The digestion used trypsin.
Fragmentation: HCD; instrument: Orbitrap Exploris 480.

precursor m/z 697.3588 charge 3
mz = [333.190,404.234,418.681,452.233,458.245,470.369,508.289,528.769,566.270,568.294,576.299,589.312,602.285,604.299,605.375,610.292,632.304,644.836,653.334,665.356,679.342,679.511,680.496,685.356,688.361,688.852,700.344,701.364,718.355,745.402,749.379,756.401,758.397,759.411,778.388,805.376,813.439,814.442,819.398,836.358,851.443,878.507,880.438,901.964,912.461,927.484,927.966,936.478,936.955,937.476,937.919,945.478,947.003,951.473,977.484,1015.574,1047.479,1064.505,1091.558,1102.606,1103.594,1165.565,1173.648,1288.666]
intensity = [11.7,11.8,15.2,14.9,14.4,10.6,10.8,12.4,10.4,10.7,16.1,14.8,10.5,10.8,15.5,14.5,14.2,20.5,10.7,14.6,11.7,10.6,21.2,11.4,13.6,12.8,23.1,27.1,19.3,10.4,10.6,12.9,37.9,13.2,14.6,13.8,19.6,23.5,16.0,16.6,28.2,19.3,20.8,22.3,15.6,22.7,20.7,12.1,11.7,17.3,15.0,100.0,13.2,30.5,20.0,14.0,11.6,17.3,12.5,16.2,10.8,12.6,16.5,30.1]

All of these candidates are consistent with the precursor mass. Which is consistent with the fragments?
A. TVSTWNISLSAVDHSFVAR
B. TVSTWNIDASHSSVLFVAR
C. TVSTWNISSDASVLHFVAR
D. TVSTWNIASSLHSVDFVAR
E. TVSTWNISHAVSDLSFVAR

Answer: B
Matched ions (b and y): 6 for A, 12 for B, 6 for C, 6 for D and 6 for E.

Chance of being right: 99%
Identified fragments: y5 at 605.375 | y8 at 878.507 | y9 at 1015.574 | y9^2 at 508.289 | y10 at 1102.606 | y11 at 1173.648 | y12 at 1288.666 | y12^2 at 644.836 | y14^2 at 758.397 | y15^2 at 851.443 | y16^2 at 901.964 | y17^2 at 945.478 | y17-H2O^2 at 936.478 | y17-NH3^2 at 936.955